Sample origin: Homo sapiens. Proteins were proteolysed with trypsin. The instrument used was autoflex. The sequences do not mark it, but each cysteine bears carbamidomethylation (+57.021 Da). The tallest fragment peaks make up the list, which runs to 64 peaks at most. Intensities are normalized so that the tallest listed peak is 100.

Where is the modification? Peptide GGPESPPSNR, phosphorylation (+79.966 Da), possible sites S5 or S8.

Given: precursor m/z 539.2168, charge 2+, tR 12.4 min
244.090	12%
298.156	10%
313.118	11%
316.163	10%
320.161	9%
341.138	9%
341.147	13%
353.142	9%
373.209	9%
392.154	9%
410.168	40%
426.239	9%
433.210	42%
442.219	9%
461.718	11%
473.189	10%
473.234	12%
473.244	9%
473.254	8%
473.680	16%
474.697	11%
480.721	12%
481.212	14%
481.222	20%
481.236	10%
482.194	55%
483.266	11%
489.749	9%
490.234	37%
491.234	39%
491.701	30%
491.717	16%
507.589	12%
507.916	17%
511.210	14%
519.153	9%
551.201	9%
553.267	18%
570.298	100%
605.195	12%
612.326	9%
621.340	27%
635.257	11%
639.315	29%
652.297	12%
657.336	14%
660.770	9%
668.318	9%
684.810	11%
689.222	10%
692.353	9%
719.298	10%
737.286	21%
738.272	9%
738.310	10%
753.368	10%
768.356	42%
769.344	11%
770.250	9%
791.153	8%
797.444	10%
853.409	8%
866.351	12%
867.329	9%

S5 fits y4+ at 473.244, y5+ at 570.298 and b6+ at 605.195; the alternative, S8, fails to. The modification is located at S5, i.e. GGPES(+79.97)PPSNR.

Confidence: secure, 99%
What each peak is:
  320.161 y6-H3PO4++
  341.147 b4+
  410.168 b5-H3PO4+
  433.210 y8-H3PO4++
  461.718 y9-H3PO4++
  473.189 y8-H2O++
  473.244 y4+
  473.680 y8-NH3++
  482.194 y8++
  490.234 p-H3PO4++
  553.267 y5-NH3+
  570.298 y5+
  605.195 b6+
  639.315 y6-H3PO4+
  719.298 y6-H2O+
  737.286 y6+
  768.356 y7-H3PO4+
  866.351 y7+